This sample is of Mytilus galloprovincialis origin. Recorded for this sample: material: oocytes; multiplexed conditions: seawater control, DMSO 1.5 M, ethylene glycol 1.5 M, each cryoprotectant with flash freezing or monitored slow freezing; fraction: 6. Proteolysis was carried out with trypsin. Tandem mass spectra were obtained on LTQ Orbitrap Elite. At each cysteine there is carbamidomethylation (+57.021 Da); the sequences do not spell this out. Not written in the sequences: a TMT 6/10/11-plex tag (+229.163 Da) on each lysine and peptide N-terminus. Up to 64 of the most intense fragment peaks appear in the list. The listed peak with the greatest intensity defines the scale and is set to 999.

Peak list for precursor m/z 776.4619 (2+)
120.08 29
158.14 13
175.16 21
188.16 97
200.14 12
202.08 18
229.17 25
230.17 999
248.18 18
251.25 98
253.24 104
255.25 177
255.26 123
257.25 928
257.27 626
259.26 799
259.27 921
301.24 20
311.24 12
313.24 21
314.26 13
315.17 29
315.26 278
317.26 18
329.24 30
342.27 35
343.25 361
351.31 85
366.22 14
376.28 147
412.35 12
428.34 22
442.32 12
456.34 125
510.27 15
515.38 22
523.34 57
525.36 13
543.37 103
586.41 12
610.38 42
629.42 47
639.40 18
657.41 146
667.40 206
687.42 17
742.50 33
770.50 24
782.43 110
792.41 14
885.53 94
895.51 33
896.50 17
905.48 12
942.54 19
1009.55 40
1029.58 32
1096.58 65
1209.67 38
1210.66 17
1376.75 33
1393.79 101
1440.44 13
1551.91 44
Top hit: ILSNIDGSFK (prob. 0.99)
Molecular formula: C65[13C]8H120N14[15N]2O20; Matched intensity: 41%; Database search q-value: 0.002; Protein match: Uncharacterized protein (MGAL_10B007857, A0A8B6DKJ4); Organism: Mytilus galloprovincialis; Peptide ends: one end was not made by the enzyme; Residues whose order the peaks leave open: none
Assigned peaks: 120.08 (imm F) | 230.17 (cleaved tag) | 315.17 (internal LSN) | 315.26 (a1) | 343.25 (b1) | 376.28 (y1) | 428.34 (a2) | 456.34 (b2) | 515.38 (a3) | 523.34 (y2) | 525.36 (b3-H2O) | 543.37 (b3) | 610.38 (y3) | 629.42 (a4) | 639.40 (b4-H2O) | 657.41 (b4) | 667.40 (y4) | 742.50 (a5) | 770.50 (b5) | 782.43 (y5) | 885.53 (b6) | 895.51 (y6) | 942.54 (b7) | 1009.55 (y7) | 1029.58 (b8) | 1096.58 (y8) | 1209.67 (y9) | 1551.91 (parent)